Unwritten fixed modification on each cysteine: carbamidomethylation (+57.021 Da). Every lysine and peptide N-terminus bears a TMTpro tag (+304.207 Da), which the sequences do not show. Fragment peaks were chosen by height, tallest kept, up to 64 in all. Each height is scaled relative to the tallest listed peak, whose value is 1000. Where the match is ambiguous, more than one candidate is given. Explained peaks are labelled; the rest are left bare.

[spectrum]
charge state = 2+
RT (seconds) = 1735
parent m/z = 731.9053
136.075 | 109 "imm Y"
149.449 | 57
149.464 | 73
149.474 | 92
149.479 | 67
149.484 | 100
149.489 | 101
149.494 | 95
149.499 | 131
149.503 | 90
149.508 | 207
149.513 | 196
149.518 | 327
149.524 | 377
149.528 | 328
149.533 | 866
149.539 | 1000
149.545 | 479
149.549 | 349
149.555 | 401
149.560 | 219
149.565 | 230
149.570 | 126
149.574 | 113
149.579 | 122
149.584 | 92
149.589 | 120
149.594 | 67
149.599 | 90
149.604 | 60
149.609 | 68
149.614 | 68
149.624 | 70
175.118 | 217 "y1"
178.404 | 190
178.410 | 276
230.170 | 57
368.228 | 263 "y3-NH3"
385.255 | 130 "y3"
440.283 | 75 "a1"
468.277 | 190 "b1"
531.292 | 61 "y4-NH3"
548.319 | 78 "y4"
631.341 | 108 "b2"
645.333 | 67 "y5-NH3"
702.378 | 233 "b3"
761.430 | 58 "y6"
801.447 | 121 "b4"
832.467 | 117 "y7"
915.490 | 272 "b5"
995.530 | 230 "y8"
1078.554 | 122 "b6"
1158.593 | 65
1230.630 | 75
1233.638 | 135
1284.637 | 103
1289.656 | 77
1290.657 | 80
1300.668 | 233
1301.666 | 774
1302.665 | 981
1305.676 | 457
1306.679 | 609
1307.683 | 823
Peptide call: YYAVNYPLR (confidence 99%)
Mods: only the fixed ones; Molecular formula: C64[13C]7H104N14[15N]2O17; Precursor error: +1.3 ppm; Protein match: Histone deacetylase 1 (HDAC1, Q13547); Precursor neutral mass: 1461.796 Da

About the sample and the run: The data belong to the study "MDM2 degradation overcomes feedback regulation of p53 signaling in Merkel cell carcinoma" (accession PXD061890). Taxonomy: Homo sapiens. The proteins underwent trypsin digestion. How were the spectra acquired? On Orbitrap Fusion Lumos, using HCD.